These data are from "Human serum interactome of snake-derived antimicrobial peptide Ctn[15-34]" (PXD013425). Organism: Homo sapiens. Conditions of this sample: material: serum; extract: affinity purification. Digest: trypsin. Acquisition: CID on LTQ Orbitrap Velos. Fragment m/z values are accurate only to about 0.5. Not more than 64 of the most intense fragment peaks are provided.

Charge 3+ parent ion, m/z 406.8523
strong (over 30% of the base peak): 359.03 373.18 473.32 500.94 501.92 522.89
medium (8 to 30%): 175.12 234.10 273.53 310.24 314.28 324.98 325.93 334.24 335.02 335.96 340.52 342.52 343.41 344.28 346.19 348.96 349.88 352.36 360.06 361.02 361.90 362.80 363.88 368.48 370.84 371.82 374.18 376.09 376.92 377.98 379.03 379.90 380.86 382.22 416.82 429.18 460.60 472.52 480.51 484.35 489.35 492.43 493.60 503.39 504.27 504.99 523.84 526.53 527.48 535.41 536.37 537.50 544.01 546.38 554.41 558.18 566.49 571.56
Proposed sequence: SSVIHC(+57.02)DADSK, 0.99
PTMs: carbamidomethylation on C6; Elemental formula: C48H79N15O20S; Theoretical neutral mass: 1217.5347 Da; Precursor error: +0.3 ppm; Explained intensity: 18%; Bonds covered: 4 of 10; Protein match: C4b-binding protein alpha chain (C4BPA, P04003); Species: Homo sapiens; Order not shown by the fragments: H5-D9, S10-K11
Labelled peaks: 234.10 y2+, 416.82 y7++, 473.32 y8++, 522.89 y9++, 348.96 y3+ or y9+++